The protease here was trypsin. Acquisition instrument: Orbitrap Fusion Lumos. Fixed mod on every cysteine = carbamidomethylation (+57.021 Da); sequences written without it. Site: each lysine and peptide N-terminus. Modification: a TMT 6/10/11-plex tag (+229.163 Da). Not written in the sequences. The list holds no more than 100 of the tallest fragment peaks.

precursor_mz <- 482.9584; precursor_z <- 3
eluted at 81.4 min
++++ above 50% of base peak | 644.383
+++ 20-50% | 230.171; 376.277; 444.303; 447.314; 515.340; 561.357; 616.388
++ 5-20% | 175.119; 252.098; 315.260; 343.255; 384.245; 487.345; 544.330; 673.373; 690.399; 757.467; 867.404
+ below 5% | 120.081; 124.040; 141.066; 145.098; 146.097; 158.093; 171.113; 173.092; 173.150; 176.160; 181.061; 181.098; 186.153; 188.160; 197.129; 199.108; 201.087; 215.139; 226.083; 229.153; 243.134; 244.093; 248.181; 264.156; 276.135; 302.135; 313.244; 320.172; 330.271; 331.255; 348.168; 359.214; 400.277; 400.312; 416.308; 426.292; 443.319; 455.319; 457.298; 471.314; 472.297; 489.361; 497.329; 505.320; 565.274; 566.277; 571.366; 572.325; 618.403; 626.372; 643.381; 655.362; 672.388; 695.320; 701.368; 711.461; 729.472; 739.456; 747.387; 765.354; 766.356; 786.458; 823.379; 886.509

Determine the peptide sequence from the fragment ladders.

Precursor m/z = 482.9584, charge = 3+, neutral mass = 1445.853 Da.

y ions read from the C-terminal end; the starting point is water plus a proton (19.018):
y1 376.277: +357.259 = K(+229.16)
y2 447.314: +71.037 = A
y3 561.357: +114.043 = N
y4 690.399: +129.042 = E
End of the y ladder to MH+: 756.46 = a gap, left open

The b ladder begins at 1.007 (a proton) and is read from the N-terminus:
b1 343.255: +342.248 = L/I with the terminal +229.16
b2 444.303: +101.048 = T
b3 515.340: +71.037 = A
b4 644.383: +129.043 = E
b5 757.467: +113.084 = L/I
b6 886.509: +129.042 = E
The whole peptide (MH+ - H2O) lies 542.34 above the last b ion, matching a gap, left open

Answer: the peptide is LTAEIENAK, with calculated mass 1445.850 Da. Telling L from I takes more than these masses.

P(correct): 0.99
Interpreted peaks: 644.38 [b4]; 376.28 [y1]; 515.34 [b3]; 230.17 [intact tag]; 561.36 [y3]; 447.31 [y2]; 616.39 [a4]; 444.30 [b2]; 343.26 [b1]; 757.47 [b5]; 544.33 [y3-NH3]; 690.40 [y4]; 673.37 [y4-NH3]; 487.35 [a3]; 315.26 [a1]; 426.29 [b2-H2O]; 497.33 [b3-H2O]; 226.08 [internal EN-H2O]; 672.39 [y4-H2O]; 729.47 [a5]; 886.51 [b6]; 215.14 [internal EI-CO]; 416.31 [a2]; 173.09 [internal TA]; 201.09 [internal AE]; 145.10 [internal TA-CO]; 244.09 [internal EN]; 302.14 [internal TAE]; 739.46 [b5-H2O]; 626.37 [b4-H2O]; 243.13 [internal EI]; 786.46 [y5-NH3]